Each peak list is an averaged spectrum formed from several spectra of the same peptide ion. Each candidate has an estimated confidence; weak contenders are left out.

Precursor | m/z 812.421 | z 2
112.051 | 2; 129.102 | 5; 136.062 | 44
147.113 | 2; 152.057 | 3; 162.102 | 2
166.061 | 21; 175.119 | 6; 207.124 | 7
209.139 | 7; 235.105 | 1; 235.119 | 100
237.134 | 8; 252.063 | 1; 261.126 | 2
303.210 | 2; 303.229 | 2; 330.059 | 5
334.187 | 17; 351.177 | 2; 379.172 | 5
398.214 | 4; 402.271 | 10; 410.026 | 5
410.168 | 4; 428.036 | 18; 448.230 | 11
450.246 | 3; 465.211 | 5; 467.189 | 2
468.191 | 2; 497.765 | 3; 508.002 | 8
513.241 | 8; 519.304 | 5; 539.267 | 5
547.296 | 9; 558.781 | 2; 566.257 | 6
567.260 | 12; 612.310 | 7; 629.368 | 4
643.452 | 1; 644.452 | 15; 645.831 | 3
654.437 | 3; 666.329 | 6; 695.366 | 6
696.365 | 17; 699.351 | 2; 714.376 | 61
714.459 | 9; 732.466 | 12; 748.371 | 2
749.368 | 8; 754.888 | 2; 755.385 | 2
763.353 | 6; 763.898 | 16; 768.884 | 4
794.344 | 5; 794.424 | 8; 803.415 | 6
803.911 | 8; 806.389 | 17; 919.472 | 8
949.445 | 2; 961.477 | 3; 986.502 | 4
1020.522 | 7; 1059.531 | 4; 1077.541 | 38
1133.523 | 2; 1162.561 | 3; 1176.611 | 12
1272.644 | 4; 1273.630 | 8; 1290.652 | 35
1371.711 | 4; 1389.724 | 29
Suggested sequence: PHVNVGTIGHVDH(+57.02)GK
Conf.: 0.98
Modifications: carbamidomethylation on H13
Elemental formula: C70H110N24O21
Share of listed intensity explained: 55%
Residues whose order the peaks leave open: H13-G14
Peaks accounted for:
m/z 147.113: y1
m/z 398.214: y3
m/z 513.241: y4
m/z 612.310: y5
m/z 749.368: y6
m/z 806.389: y7
m/z 919.472: y8
m/z 1020.522: y9
m/z 1077.541: y10
m/z 1176.611: y11
m/z 1290.652: y12
m/z 645.831: y12^2
m/z 1389.724: y13
m/z 695.366: y13^2
m/z 763.898: y14^2
m/z 235.119: b2
m/z 334.187: b3
m/z 448.230: b4
m/z 547.296: b5
m/z 129.102: y1-18
m/z 1059.531: y10-18
m/z 1272.644: y12-18
m/z 1273.630: y12-17
m/z 1371.711: y13-18
m/z 754.888: y14-18^2
m/z 755.385: y14-17^2
m/z 497.765: b10-18^2
m/z 207.124: a2
m/z 519.304: a5
m/z 803.415: precursor-18^2
m/z 803.911: precursor-17^2
m/z 209.139: int. HV-28
m/z 237.134: int. HV
m/z 351.177: int. HVN
m/z 450.246: int. HVNV

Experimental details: The sample under study is from Escherichia coli. Ion dissociation was performed by HCD.